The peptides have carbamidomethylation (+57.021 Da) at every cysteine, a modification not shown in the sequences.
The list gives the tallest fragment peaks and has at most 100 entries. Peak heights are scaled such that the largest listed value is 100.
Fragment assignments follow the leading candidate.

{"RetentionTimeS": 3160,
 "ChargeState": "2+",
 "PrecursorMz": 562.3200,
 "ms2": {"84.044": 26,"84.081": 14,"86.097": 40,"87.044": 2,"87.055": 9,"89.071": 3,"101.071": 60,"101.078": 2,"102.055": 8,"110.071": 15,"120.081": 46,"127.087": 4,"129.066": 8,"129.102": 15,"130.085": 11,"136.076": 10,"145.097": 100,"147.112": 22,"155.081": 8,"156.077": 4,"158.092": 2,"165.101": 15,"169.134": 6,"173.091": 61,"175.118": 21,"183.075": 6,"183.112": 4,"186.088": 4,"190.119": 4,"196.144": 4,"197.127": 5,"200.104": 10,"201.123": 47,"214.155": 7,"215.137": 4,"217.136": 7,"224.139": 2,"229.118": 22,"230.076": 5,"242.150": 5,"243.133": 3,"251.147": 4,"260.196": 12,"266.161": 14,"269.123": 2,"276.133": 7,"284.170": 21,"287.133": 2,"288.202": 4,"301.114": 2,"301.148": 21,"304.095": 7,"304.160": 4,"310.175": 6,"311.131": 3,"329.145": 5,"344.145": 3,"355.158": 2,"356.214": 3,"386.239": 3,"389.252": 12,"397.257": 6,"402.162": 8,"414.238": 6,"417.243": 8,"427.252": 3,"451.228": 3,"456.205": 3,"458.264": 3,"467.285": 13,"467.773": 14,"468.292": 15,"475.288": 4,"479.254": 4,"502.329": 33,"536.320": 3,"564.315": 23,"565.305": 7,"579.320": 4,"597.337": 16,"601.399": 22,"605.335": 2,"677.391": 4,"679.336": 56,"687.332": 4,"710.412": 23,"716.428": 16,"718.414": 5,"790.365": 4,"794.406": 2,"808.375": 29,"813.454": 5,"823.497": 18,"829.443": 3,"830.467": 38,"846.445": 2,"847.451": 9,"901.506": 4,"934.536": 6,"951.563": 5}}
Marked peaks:
84.04: immonium E-H2O
84.08: immonium K-NH3
86.10: immonium L/I
101.07: immonium Q
102.06: immonium E
110.07: immonium H
129.10: y1-H2O
130.09: y1-NH3
145.10: a2
147.11: y1
155.08: b2-H2O
173.09: b2
266.16: y2-H2O
284.17: y2
301.15: b3
356.21: int(LIE)
386.24: a4
397.26: y3
414.24: b4
427.25: int(LIEA)
451.23: int(EALH)
467.29: y8-H2O++
467.77: y8-NH3++
468.29: y4
579.32: y5-H2O
597.34: y5
710.41: y6
823.50: y7
934.54: y8-NH3
951.56: y8
Call: TAQLIEALHK (high)
Elemental formula: C50H86N14O15
Theoretical neutral mass: 1122.6397 Da
Precursor neutral mass: 1122.625 Da
Residues the ladder does not order: T1-A2

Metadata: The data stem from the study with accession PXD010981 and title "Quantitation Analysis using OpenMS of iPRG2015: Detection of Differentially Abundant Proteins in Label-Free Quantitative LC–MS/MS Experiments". Taxon: Saccharomyces cerevisiae. The sample: strain: S288c (ATCC 204508); material: tryptic digest of whole cells with spiked-in protein digests; spike-in mixture: sample 1. Protease: trypsin. Run on Q Exactive, fragmented with HCD.